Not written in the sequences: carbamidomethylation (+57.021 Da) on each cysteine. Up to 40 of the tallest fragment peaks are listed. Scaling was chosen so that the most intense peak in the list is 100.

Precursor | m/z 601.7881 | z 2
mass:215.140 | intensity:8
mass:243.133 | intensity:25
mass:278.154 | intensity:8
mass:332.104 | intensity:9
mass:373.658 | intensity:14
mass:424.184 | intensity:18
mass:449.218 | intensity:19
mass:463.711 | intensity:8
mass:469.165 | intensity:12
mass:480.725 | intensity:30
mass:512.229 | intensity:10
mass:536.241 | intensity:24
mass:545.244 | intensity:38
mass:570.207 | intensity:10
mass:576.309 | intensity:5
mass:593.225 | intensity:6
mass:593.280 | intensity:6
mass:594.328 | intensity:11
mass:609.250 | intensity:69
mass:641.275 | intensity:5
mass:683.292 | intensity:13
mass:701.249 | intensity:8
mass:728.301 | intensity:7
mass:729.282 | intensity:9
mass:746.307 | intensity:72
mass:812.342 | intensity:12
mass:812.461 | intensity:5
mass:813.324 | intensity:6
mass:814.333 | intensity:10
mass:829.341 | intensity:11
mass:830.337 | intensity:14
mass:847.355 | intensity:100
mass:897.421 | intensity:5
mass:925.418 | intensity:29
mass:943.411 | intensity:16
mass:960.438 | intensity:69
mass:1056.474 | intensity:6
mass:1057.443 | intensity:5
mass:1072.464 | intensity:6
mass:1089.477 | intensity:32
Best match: IEITHCGNMK
How sure: very strong, 99%
Other contenders: none
PTMs: only the fixed ones | Formula: C49H83N15O16S2 | Bond coverage: 8 of 9
Marked peaks:
mz,ion
215.140,a(2)
243.133,b(2)
278.154,y(2)
332.104,internal CGN
373.658,y(6) 2+
424.184,y(7) 2+
449.218,y(4)
469.165,internal HCGN
480.725,y(8) 2+
512.229,internal ITHC
536.241,y(9)-H2O 2+
545.244,y(9) 2+
576.309,b(5)-H2O
593.280,parent-NH3 2+
594.328,b(5)
609.250,y(5)
729.282,y(6)-NH3
746.307,y(6)
829.341,y(7)-H2O
830.337,y(7)-NH3
847.355,y(7)
897.421,a(8)
925.418,b(8)
943.411,y(8)-NH3
960.438,y(8)
1056.474,b(9)
1072.464,y(9)-NH3
1089.477,y(9)

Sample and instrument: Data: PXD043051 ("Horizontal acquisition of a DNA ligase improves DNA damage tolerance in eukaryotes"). The sample was taken from Adineta vaga. Recorded for this sample: material: whole animal soluble protein extract. Cleavage enzyme: trypsin. Data were collected on timsTOF Pro.